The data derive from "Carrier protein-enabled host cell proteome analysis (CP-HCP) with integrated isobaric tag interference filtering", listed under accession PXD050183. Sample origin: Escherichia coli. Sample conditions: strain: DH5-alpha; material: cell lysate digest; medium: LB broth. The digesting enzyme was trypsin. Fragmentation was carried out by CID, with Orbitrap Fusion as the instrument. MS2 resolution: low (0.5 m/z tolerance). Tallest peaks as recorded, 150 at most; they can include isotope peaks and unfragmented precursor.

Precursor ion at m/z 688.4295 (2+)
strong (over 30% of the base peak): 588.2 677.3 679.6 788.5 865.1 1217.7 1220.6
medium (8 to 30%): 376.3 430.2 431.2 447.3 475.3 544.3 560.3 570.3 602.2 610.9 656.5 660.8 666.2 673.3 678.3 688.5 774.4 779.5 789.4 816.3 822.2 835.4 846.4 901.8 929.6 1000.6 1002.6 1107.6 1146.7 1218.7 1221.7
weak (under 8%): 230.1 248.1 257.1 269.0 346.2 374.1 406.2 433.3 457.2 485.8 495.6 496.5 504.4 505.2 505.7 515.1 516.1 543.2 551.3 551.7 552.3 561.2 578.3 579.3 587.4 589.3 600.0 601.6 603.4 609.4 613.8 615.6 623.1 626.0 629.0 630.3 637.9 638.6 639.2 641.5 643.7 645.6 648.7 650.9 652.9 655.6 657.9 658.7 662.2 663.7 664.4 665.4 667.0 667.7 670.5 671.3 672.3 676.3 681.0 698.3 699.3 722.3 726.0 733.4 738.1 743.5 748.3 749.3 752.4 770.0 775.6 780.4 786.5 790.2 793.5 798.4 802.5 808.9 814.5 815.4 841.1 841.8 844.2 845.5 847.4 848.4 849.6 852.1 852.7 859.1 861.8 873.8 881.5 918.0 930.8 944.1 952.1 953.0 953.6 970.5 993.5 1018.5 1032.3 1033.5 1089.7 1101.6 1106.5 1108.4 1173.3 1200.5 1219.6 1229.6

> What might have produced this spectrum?
[TMT6plex]-GSTLPMLAK[TMT6plex]
Confidence: almost certain, 99%

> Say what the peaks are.
376.3 y1; 560.3 y3; 788.5 y5; 901.8 y6; 1002.6 y7; 1089.7 y8; 374.1 b2; 475.3 b3; 588.2 b4; 816.3 b6; 929.6 b7; 1000.6 b8; 457.2 b3-H2O; 570.3 b4-H2O; 798.4 b6-H2O; 447.3 y2 or a3; 679.6 precursor-H2O++; 561.2 y3 M+1; 589.3 b4 M+1; 789.4 y5 M+1; 930.8 b7 M+1

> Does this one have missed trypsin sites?
None were missed.

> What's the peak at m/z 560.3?
The peak at m/z 560.3 belongs to y3, i.e. the last 3 residues (LAK), charge 1+.

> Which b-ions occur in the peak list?
b2, b3, b4, b6, b7 and b8.

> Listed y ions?
y1, y3, y5, y6, y7 and y8.